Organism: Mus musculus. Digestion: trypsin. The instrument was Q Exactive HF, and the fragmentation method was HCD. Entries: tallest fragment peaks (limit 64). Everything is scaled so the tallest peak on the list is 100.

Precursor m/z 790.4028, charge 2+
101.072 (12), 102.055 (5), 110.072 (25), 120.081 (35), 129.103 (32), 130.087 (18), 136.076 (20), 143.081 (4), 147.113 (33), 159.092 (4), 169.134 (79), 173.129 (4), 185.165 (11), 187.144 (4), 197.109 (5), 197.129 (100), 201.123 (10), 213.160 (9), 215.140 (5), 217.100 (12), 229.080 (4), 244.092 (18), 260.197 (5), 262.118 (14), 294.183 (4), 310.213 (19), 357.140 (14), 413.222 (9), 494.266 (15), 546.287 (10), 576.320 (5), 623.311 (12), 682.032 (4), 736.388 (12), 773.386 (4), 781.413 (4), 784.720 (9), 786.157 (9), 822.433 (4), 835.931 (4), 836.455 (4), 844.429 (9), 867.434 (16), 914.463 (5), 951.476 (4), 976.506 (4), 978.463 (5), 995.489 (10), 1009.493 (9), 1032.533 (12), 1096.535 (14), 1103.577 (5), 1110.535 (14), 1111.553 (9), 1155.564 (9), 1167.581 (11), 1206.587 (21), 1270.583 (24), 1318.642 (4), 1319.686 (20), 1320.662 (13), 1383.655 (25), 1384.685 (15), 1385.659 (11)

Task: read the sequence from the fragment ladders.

A precursor at m/z 790.4028 with charge 2+ means a neutral mass of 1578.791 Da.

y series, read from the C-terminus, starting from water plus a proton (19.018):
y1 147.113: +128.095 = K
y2 260.197: +113.084 = L/I
y4 494.266: +234.069 = a gap that may be C + M, or M(+15.99) + S (this step gives no order)
y5 623.311: +129.045 = E
y6 736.388: +113.077 = L/I
y7 867.434: +131.046 = M
y8 995.489: +128.055 = Q
y9 1096.535: +101.046 = T
y10 1167.581: +71.046 = A
y11 1270.583: +103.002 = C
y12 1383.655: +113.072 = L/I
From the final y ion to the full peptide (MH+): 196.14 = an unassigned stretch

b ladder (N-terminus first), start = proton (1.007):
b2 197.129: +196.122 = a gap that may be P + V (this step gives no order)
b3 310.213: +113.084 = L/I
b4 413.222: +103.009 = C

From these steps alone: [196.122 Da]LCATQMLE[234.069 Da]LK. L is written for L/I.

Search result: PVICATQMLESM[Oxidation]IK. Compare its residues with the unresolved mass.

PV accounts for the 196.122 gap (calc. 196.121).
SM[Oxidation] accounts for the 234.069 gap (calc. 234.067).
The whole peptide comes to 1578.782 Da, against 1578.791 measured.

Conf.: very high
Assigned peaks:
imm. Q: 101.07
imm. E: 102.06
y1-H2O: 129.10
y1-NH3: 130.09
y1: 147.11
a2: 169.13
internal-VI-CO: 185.17
b2: 197.13
internal-VI: 213.16
internal-IC: 217.10
y2: 260.20
b3: 310.21
b4: 413.22
y4: 494.27
y5: 623.31
y6: 736.39
y7: 867.43
y8-NH3: 978.46
y8: 995.49
y9-CH4SO: 1032.53
y9: 1096.54
y10-CH4SO: 1103.58
b11-H2O: 1155.56
y10: 1167.58
y11-CH4SO: 1206.59
y11: 1270.58
y12: 1383.66